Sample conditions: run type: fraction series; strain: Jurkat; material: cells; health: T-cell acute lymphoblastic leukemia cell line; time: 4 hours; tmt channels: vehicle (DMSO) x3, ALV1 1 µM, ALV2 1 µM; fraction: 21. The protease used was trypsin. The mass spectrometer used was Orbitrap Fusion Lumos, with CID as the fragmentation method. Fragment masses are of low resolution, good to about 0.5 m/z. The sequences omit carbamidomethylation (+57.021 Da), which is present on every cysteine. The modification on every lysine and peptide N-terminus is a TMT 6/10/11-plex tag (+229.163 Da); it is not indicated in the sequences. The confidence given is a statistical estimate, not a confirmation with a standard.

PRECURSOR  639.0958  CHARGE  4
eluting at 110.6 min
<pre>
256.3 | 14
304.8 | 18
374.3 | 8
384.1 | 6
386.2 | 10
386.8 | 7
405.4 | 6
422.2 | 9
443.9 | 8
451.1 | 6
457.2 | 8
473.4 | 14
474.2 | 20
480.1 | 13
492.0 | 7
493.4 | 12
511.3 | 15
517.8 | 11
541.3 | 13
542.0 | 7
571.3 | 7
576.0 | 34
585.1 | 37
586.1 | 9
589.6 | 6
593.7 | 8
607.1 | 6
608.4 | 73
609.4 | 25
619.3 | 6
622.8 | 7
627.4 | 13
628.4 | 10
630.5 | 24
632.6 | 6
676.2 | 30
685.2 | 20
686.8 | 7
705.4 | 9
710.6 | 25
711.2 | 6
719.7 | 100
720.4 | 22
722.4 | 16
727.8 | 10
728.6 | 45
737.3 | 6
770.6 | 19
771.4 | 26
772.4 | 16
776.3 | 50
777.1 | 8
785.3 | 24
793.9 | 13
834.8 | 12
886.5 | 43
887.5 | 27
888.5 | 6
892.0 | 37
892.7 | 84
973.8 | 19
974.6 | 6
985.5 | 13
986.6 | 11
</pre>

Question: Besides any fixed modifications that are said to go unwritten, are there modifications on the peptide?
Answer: No modification to report.

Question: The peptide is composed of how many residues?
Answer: 21 residues.

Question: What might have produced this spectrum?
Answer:
1. PRPTEATVSLSSLVDYPHQAR (prob. 99%)

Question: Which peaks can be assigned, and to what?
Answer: 374.3 y3, 511.3 y4, 256.3 y4²⁺, 608.4 y5, 304.8 y5²⁺, 771.4 y6, 886.5 y7, 443.9 y7²⁺, 985.5 y8, 593.7 y10²⁺, 541.3 b8²⁺, 585.1 b9²⁺, 728.6 b12²⁺, 785.3 b13²⁺, 834.8 b14²⁺, 892.0 b15²⁺, 973.8 b16²⁺, 632.6 b10-H2O²⁺, 719.7 b12-H2O²⁺, 493.4 y8²⁺ or y4-H2O, 609.4 y5 13C, 772.4 y6 13C, 887.5 y7 13C

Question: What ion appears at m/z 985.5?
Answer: The signal at m/z 985.5 corresponds to y8, namely the last 8 residues (VDYPHQAR), charge 1+.

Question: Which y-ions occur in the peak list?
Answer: y3, y4, y5, y6, y7, y8 and y10.

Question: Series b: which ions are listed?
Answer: b8, b9, b12, b13, b14, b15 and b16.

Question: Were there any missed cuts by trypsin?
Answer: None were missed.